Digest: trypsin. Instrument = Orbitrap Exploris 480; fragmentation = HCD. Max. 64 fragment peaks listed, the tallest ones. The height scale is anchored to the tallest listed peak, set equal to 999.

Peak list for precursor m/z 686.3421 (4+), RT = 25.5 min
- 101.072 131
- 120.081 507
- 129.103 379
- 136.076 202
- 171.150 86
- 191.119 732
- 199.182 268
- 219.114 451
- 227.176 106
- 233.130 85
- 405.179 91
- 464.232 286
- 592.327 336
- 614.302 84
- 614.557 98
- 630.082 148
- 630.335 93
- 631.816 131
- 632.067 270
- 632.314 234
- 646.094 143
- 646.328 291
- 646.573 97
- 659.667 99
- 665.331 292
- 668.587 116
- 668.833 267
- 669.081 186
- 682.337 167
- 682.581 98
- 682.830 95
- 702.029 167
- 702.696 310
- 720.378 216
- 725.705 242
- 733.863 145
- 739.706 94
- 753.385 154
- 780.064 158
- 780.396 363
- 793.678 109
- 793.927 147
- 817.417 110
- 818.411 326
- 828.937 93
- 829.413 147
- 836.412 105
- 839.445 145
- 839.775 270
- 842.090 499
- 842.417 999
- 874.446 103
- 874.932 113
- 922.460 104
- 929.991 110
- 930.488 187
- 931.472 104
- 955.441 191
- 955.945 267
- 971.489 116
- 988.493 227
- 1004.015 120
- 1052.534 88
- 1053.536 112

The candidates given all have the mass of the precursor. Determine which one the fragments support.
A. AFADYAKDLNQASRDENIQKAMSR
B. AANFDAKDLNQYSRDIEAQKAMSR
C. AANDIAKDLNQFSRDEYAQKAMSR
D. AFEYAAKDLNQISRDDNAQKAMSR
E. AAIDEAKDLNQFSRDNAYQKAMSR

Which one? A, AFADYAKDLNQASRDENIQKAMSR. Looking at matched b and y ions, we get 16 for A, 5 for B, 5 for C, 5 for D and 4 for E.

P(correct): 99%
Ions assigned: Imm-Q 101.072, Imm-F 120.081, Imm-Y 136.076, a2 191.119, b2 219.114, b4 405.179, y4 464.232, y5 592.327, y22++++ 631.816, y22++++ iso1 632.067, y22++++ iso2 632.314, y11-H2O++ 665.331, y23++++ 668.587, y23++++ iso1 668.833, y23++++ iso2 669.081, y18+++ 702.029, y6 720.378, y19+++ 725.705, y13++ 753.385, y20+++ 780.064, y20+++ iso1 780.396, y14++ 817.417, y21+++ 818.411, y22+++ 842.090, y22+++ iso1 842.417, y15++ 874.446, y16-NH3++ 922.460, y8-NH3 930.488, b17++ 955.441, b17++ iso1 955.945, y17++ 988.493, y18++ 1052.534